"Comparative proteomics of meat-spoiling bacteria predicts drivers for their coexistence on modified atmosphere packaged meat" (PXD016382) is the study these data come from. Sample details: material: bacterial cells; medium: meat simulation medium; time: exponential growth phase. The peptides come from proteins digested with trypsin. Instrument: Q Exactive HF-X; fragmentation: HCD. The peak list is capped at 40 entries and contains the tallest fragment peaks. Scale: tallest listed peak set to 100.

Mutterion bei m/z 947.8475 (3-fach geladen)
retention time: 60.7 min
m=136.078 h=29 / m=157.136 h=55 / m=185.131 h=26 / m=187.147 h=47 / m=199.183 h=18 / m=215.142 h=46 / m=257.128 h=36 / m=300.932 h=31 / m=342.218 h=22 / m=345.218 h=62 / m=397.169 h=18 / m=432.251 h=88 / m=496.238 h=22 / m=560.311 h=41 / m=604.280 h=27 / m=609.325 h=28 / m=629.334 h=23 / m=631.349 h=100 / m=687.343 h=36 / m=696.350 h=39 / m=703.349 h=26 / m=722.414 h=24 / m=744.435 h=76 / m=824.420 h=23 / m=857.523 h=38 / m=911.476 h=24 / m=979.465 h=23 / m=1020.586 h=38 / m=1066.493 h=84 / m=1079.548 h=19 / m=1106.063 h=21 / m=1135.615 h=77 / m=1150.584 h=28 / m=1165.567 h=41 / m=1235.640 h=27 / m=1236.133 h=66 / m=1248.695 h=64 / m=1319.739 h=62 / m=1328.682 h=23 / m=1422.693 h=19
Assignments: 631.35 = y6 | 432.25 = y4 | 1135.62 = y10 | 744.44 = y7 | 1248.70 = y11 | 345.22 = y3 | 1319.74 = y12 | 157.14 = LA-28 internal | 560.31 = y5 | 696.35 = b13-18(2+) | 857.52 = y8 | 1020.59 = y9 | 257.13 = QAG internal | 136.08 = immonium Y | 609.33 = b5 | 1150.58 = b10 | 185.13 = LA internal | 722.41 = b6 | 911.48 = b17(2+) | 496.24 = b4 | 1079.55 = b9 | 397.17 = b3
Proposed peptide: VC(+57.02)HVLLDNQAGTTLALDYLLAQSPTK
Match confidence: 99%
Modifications: carbamidomethylation on C2; Chemical formula: C125H205N33O40S; Intensity explained: 62%; Neutral mass: 2840.521 Da; Residues the ladder does not order: V1-H3, D7-Q9, G11-L14, P24-K26
Apparently also in the isolation window: TLEEGQAVSFEVEEGNR (2+, m/z 947.46): 215.14 = b2 | 604.28 = y5 | 703.35 = y6 | 979.47 = y8 | 1066.49 = y9 | 1165.57 = y10